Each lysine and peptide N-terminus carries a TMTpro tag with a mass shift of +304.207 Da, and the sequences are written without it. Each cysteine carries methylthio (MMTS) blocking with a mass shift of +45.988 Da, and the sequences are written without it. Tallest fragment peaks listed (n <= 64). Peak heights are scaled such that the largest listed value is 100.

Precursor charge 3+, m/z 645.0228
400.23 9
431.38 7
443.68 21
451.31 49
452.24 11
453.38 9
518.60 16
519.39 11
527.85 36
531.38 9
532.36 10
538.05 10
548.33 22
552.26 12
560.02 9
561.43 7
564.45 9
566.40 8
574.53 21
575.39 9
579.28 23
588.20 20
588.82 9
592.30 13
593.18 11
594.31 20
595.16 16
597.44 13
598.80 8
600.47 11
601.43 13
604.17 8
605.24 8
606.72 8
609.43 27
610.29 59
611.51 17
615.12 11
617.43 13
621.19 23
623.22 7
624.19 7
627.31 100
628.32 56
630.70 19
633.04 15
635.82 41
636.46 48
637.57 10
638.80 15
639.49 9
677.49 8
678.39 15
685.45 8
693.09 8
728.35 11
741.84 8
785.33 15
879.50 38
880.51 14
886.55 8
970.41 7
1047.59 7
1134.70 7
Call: LNISFPATGCQK (confident)
Modifications: only the fixed ones
Precursor error: +0.4 ppm
Order not shown by the fragments: L1-N2, I3-S4, P6-A7
Identified fragments:
400.23 9 n/a
431.38 7 n/a
443.68 21 n/a
451.31 49 y1
452.24 11 y1 isotope
453.38 9 n/a
518.60 16 n/a
519.39 11 n/a
527.85 36 y7^2+
531.38 9 n/a
532.36 10 b2
538.05 10 n/a
548.33 22 n/a
552.26 12 n/a
560.02 9 n/a
561.43 7 y2-H2O
564.45 9 n/a
566.40 8 n/a
574.53 21 n/a
575.39 9 n/a
579.28 23 y2
588.20 20 n/a
588.82 9 n/a
592.30 13 n/a
593.18 11 n/a
594.31 20 n/a
595.16 16 n/a
597.44 13 n/a
598.80 8 n/a
600.47 11 n/a
601.43 13 y8^2+
604.17 8 n/a
605.24 8 n/a
606.72 8 n/a
609.43 27 n/a
610.29 59 n/a
611.51 17 n/a
615.12 11 n/a
617.43 13 a3
621.19 23 n/a
623.22 7 n/a
624.19 7 n/a
627.31 100 b3-H2O
628.32 56 n/a
630.70 19 n/a
633.04 15 n/a
635.82 41 y9-H2O^2+
636.46 48 n/a
637.57 10 n/a
638.80 15 n/a
639.49 9 n/a
677.49 8 n/a
678.39 15 n/a
685.45 8 n/a
693.09 8 n/a
728.35 11 y3
741.84 8 b11^2+
785.33 15 y4
879.50 38 b5
880.51 14 b5 isotope
886.55 8 y5
970.41 7 n/a
1047.59 7 b7
1134.70 7 n/a

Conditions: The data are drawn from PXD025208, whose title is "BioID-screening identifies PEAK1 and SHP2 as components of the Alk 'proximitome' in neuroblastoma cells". Sample: Homo sapiens. The sample: strain: neuroblastoma cell line expressing inducible ALK-BirA*; material: cells; extract: streptavidin pull-down of biotinylated proteins. The digest was prepared with trypsin. Instrument: Orbitrap Fusion Lumos, CID. Fragment m/z values are accurate only to about 0.5.